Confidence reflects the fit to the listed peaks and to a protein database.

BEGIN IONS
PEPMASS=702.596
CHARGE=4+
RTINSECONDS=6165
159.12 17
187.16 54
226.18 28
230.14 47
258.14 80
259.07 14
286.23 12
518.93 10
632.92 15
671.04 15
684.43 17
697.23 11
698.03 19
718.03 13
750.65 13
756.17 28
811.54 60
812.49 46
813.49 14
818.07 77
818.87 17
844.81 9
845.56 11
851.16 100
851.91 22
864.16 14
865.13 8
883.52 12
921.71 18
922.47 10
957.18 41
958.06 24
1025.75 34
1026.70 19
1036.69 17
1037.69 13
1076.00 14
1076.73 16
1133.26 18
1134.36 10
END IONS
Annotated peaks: 851.16 y21+++, 258.14 b2, 818.07 y20+++, 811.54 y7, 230.14 a2, 957.18 y16++, 1025.75 y17++, 1133.26 y19++, 921.71 y15++, 1036.69 y9, 684.43 y17+++, 159.12 immonium W, 1076.00 y18++, 864.16 y14++, 718.03 y18+++, 1037.69 y9 iso1, 518.93 y9++
Candidate: AWVWNTHADFADEC[Nethylmaleimide]PKPELLAIR
How sure: secure
Mods: N-ethylmaleimide on C14
Intensity explained: 58%
Cleavages seen: 10 of 22
Order taken from the database: A1-W2, F10-C14, P15-K16, P17-R23

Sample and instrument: Species listed for the study: Homo sapiens and Mus musculus. The study asks whether disrupting selenocysteine metabolism upstream of GPX4 drives oxidative cell death, measuring protein S-cysteinylation. PSTK-knockout human HT-1080 cells and Txnrd1-knockout mouse Pfa1 cells were treated with or without buthionine sulfoximine to deplete glutathione, in the presence of liproxstatin-1, and cysteinylated, NEM-capped and unmodified cysteines were quantified in the same run. Experimental condition: extract: in-gel tryptic digest. The peptides result from digestion with trypsin. Spectra were recorded on Orbitrap Fusion Lumos using HCD fragmentation. Low-resolution MS/MS; allow 0.5 m/z on fragment masses.